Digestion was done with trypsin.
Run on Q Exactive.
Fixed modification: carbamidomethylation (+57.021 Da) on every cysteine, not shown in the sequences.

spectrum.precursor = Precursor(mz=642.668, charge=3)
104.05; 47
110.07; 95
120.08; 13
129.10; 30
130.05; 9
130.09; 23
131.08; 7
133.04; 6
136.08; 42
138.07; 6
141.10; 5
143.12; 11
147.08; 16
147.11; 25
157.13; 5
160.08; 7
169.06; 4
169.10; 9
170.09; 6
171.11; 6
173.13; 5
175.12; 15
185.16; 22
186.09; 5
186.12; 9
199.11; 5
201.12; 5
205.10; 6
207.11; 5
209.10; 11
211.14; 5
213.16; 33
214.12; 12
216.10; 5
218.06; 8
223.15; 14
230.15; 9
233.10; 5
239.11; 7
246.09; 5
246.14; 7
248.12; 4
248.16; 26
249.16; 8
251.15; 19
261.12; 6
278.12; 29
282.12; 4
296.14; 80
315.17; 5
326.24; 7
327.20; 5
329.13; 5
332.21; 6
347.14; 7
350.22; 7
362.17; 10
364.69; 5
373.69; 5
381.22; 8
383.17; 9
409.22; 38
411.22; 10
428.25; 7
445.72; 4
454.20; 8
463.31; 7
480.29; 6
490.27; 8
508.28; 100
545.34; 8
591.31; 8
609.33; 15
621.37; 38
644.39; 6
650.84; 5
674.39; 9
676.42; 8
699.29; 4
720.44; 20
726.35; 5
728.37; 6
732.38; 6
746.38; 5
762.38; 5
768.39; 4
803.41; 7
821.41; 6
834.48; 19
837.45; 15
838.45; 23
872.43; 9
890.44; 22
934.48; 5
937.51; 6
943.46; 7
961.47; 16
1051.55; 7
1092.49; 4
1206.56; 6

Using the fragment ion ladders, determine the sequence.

The neutral mass calculated from the precursor m/z 642.668 and charge 3+ is 1924.982 Da.

The y series goes from the C-terminus, and its starting value is water plus a proton (19.018):
y1 147.11: +128.09 = K
y2 248.16: +101.05 = T
y3 411.22: +163.06 = Y
y5 609.33: +198.11 = a gap that could be P + T
y6 746.38: +137.05 = H
y7 803.41: +57.03 = G
y8 890.44: +87.03 = S
y9 961.47: +71.03 = A
y11 1206.56: +245.09 = a gap that could be M + N
Mass difference, last y ion to MH+: 719.43 = unidentified residues

b ions read from the N-terminal end; the starting point is a proton (1.007):
b(n) 296.14: +295.13 = unidentified residues
b(n) 409.22: +113.08 = L/I
b(n) 508.28: +99.06 = V
b(n) 621.37: +113.09 = L/I
b(n) 720.44: +99.07 = V
b(n) 834.48: +114.04 = N

Joining the ladders at b 834.48 and y 961.47: 131.05 = M

Together the steps give [295.13 Da]LVLVNMASGH[198.11 Da]YTK, with each open stretch written as its mass. Each L may be isoleucine.

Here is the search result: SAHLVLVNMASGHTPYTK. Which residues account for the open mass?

The gap of 295.13 is SAH, calculated 295.128.
The gap of 198.11 is TP, calculated 198.100.
Whole peptide: calculated 1924.983 Da, measured 1924.982.

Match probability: 99%
Fragment annotation:
508.28	b5
110.07	immonium H
296.14	b3
104.05	immonium M
136.08	immonium Y
409.22	b4
621.37	b6
213.16	internal-LV
129.10	y1-H2O
278.12	b3-H2O
248.16	y2
147.11	y1
130.09	y1-NH3
890.44	y8
185.16	internal-LV-CO
720.44	b7
834.48	b8
251.15	internal-HL
961.47	y9
609.33	y5
223.15	internal-HL-CO
214.12	internal-VN
209.10	internal-AH
362.17	internal-TPY
411.22	y3
383.17	internal-SGHT
872.43	y8-H2O
230.15	y2-H2O
186.12	internal-VN-CO
490.27	b5-H2O
381.22	a4
591.31	y5-H2O
347.14	internal-MASG
326.24	internal-LVL
131.08	a2
803.41	y7
350.22	internal-HLV
943.46	y9-H2O
239.11	internal-HT
480.29	a5
261.12	internal-PY
1206.56	y11
171.11	internal-TP-CO
728.37	y6-H2O
327.20	internal-LVN
246.09	internal-NM
216.10	internal-ASG
364.69	y6-H2O++
199.11	internal-TP
746.38	y6
373.69	y6++
445.72	y8++
282.12	internal-SGH